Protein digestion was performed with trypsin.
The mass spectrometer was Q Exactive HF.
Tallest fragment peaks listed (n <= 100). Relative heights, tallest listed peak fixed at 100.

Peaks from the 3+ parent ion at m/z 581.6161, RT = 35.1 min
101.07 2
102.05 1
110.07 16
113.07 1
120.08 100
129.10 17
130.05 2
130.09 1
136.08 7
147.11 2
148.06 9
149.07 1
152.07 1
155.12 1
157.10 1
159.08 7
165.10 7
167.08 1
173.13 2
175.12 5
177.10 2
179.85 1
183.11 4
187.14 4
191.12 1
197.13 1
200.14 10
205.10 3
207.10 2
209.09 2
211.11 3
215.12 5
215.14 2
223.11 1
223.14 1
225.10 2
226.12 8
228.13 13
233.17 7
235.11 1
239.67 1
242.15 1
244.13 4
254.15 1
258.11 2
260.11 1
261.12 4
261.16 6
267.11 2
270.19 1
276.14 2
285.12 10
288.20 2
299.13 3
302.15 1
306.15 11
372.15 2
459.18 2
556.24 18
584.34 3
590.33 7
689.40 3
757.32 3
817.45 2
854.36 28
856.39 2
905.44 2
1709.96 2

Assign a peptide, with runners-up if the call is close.
TGFINLDKPSNPSSHE [very high, 99%]

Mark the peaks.
y1 +E 148.06 | y2 +H 285.12 | y3 +S 372.15 | y4 +S 459.18 | y5 +P 556.24 | y7 +SN 757.32 | y8 +P 854.36 | b2 +TG 159.08 | b3 +F 306.15 | y1-H2O 130.05 | y2-H2O 267.11 | int(GF-CO) 177.10 | int(IN-CO) 200.14 | int(GF) 205.10 | int(SH) 225.10 | int(IN) 228.13 | int(DK) 244.13 | int(PSN) 299.13 | imm(E) 102.05 | imm(H) 110.07 | imm(F) 120.08